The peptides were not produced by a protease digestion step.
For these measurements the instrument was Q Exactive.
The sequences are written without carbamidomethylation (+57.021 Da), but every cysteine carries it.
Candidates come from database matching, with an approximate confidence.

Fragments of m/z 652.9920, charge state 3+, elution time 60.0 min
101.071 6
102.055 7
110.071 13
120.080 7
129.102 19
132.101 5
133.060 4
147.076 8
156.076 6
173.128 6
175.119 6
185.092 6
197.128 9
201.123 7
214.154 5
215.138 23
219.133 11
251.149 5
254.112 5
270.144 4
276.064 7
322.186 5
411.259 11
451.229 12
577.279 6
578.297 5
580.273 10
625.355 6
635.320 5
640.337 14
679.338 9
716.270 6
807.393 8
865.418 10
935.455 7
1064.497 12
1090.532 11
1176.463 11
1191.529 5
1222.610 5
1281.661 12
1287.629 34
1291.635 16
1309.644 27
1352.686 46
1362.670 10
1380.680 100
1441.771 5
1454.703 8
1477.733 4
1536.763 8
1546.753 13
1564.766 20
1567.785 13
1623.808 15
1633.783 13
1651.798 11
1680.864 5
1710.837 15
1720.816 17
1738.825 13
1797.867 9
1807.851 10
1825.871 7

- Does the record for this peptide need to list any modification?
  No.

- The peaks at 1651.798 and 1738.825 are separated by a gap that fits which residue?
  Here the gap is 87.027, a match for serine (S) with its residue mass of 87.032.

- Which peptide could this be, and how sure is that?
  TRYRPVSTSSSSAPSSSSL (secure)

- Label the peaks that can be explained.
  132.101 = y1, 219.133 = y2, 577.279 = y6, 1222.610 = b11, 1309.644 = b12, 1380.680 = b13, 1477.733 = b14, 1564.766 = b15, 1651.798 = b16, 1738.825 = b17, 1825.871 = b18, 201.123 = y2-H2O, 1291.635 = b12-H2O, 1362.670 = b13-H2O, 1546.753 = b15-H2O, 1633.783 = b16-H2O, 1720.816 = b17-H2O, 1807.851 = b18-H2O, 1352.686 = a13, 1536.763 = a15, 1623.808 = a16, 1710.837 = a17, 1797.867 = a18, 185.092 = internal-PS, 197.128 = internal-PV